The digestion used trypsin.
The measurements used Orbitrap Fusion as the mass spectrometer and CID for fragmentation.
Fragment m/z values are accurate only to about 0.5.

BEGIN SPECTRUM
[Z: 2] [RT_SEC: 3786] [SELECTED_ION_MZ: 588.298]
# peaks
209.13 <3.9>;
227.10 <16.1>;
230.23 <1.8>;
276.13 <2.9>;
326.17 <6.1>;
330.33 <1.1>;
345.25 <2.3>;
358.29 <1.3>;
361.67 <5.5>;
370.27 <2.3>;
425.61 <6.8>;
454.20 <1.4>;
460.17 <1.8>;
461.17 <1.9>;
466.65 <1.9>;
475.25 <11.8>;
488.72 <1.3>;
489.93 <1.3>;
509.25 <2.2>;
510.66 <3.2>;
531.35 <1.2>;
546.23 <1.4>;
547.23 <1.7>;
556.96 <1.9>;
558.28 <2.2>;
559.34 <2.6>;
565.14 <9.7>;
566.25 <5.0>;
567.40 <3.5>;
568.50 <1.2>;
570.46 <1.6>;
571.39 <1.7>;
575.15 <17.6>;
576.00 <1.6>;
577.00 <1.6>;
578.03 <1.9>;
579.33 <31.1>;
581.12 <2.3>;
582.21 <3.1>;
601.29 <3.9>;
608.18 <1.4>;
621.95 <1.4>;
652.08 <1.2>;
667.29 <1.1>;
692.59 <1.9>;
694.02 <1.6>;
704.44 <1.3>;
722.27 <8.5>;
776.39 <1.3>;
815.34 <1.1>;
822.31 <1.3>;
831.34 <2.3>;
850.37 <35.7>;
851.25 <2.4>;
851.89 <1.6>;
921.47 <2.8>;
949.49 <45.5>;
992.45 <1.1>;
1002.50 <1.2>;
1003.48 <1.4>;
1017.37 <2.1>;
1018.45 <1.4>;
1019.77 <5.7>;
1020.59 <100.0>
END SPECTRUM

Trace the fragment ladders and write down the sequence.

Precursor neutral mass is 1174.581 Da (m/z 588.298, charge state 2+).

Here is the y series, read from the C-terminus and starting from water plus a proton (19.018):
y2 227.10: +208.08 = a gap that may be A + H (this step gives no order)
y3 326.17: +99.07 = V
y5 601.29: +275.12 = a gap that may be C(+57.02) + D, or F + Q, or M(+15.99) + Q (this step gives no order)
y7 831.34: +230.05 = a gap that may be D + D, or E + T, or M + V (this step gives no order)
End of the y ladder to MH+: 344.25 = D with the terminal +229.16

b series, reading in from the N-terminus, initial value a proton (1.007):
b1 345.25: +344.24 = D with the terminal +229.16
b3 575.15: +229.90 = a gap that may be D + D, or E + T, or M + V (this step gives no order)
b4 722.27: +147.12 = F
b5 850.37: +128.10 = Q
b6 949.49: +99.12 = V
b7 1020.59: +71.10 = A
Beyond the last b ion, up to the whole peptide (MH+, less water): 136.99 = H

So far the sequence reads (tmt)-D{229.90}FQVAH, with masses in place of the unread parts.

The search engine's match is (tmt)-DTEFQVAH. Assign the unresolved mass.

TE accounts for the 229.90 gap (calc. 230.090).
Peptide mass: 1174.582 Da (calculated).

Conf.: 99%
Explained peaks:
209.13: y2-H2O
227.10: y2
326.17: y3
345.25: b1
558.28: b3-NH3
575.15: b3
576.00: b3 M+1
579.33: p-H2O^2+
601.29: y5
722.27: b4
831.34: y7
850.37: b5
851.25: b5 M+1
921.47: a6
949.49: b6
1020.59: b7